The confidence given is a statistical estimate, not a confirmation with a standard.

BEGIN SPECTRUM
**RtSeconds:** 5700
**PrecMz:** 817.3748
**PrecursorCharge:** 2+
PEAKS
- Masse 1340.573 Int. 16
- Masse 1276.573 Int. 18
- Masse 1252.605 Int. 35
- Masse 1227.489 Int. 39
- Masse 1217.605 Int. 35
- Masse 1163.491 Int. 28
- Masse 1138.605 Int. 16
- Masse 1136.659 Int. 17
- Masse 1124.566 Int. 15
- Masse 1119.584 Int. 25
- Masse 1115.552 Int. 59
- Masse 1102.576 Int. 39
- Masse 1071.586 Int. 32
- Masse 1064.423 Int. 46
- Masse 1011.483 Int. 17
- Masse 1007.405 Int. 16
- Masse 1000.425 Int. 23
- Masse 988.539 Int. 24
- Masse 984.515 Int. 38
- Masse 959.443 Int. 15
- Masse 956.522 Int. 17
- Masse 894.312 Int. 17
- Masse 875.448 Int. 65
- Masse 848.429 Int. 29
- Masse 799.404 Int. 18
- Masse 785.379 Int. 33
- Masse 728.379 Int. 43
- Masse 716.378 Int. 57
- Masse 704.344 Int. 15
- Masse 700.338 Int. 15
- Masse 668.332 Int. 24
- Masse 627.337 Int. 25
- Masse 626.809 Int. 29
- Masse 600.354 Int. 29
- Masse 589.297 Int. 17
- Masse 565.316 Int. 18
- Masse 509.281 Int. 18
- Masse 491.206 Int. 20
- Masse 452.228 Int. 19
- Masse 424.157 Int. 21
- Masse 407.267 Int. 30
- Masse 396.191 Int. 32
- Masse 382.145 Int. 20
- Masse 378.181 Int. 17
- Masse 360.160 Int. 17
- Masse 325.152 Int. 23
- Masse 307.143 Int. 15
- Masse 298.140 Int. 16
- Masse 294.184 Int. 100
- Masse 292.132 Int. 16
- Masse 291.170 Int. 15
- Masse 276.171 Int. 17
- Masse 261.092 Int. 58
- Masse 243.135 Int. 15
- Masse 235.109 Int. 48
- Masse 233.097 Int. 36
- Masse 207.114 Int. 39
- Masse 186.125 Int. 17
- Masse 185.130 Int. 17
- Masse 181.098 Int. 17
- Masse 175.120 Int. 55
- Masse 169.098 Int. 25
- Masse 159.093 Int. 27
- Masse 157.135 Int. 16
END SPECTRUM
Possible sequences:
#1 YAM(ox)HMDELGYLFK (high)
Elemental formula: C75H108N16O21S2
Monoisotopic mass: 1632.7316 Da
Precursor error: +2.1 ppm
Share of listed intensity explained: 37%
Cleavages seen: 9 of 12
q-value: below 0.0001
Assigned peaks:
m/z 207.11: a2
m/z 235.11: b2
m/z 276.17: y2-H2O
m/z 294.18: y2
m/z 382.15: b3
m/z 407.27: y3
m/z 626.81: y10++
m/z 785.38: precursor-CH4SO++
m/z 894.31: b7
m/z 984.52: y8
m/z 1000.43: b9-CH4SO
m/z 1007.41: b8
m/z 1064.42: b9
m/z 1115.55: y9
m/z 1163.49: b10-CH4SO
m/z 1227.49: b10
m/z 1252.61: y10
m/z 1276.57: b11-CH4SO
m/z 1340.57: b11

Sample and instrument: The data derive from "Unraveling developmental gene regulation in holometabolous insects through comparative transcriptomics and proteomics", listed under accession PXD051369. Species: Bombyx mori. Sample details: material: whole animal; time: egg, freshly laid (white); stage: egg. Enzymatic digestion was performed using trypsin. How were the spectra acquired? On Orbitrap Exploris 480, using HCD.